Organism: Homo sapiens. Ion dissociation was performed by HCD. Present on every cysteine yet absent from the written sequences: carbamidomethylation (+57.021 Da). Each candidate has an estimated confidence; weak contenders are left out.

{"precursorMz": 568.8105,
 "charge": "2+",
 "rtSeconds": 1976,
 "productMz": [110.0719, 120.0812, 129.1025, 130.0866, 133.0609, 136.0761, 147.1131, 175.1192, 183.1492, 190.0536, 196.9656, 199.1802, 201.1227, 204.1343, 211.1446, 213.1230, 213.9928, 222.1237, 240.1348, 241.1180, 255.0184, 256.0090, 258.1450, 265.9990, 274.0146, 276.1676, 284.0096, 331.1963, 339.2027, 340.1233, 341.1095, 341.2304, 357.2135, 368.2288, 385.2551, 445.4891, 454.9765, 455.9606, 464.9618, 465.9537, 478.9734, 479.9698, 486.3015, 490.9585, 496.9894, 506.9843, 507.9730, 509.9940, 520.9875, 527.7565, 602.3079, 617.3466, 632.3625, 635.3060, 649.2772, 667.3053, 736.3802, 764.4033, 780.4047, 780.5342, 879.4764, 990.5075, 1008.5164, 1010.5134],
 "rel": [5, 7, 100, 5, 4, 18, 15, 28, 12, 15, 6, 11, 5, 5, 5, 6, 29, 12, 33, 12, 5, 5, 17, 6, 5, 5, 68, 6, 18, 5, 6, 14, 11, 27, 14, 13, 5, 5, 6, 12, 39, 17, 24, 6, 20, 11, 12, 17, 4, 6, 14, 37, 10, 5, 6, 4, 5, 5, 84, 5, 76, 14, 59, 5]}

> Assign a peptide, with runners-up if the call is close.
1. KEVYMTPLR | 0.99

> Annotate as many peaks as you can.
136.08 [Imm-Y] | 175.12 [y1] | 183.15 [PL-CO internal] | 211.14 [PL internal] | 240.13 [b2-H2O] | 241.12 [b2-NH3] | 258.15 [b2] | 339.20 [b3-H2O] | 357.21 [b3] | 368.23 [y3-NH3] | 385.26 [y3] | 486.30 [y4] | 617.35 [y5] | 780.40 [y6] | 879.48 [y7] | 990.51 [y8-H2O] | 1008.52 [y8]

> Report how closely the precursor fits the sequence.
We calculate m/z 568.8103, so the error is +0.4 ppm.

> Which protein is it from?
Condensin complex subunit 3 (NCAPG, Q9BPX3), residues 926 to 934.

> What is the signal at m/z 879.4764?
The signal at m/z 879.4764 is annotated y7: the last 7 residues (VYMTPLR), charge 1+.

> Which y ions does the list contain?
y1, y3, y4, y5, y6, y7 and y8.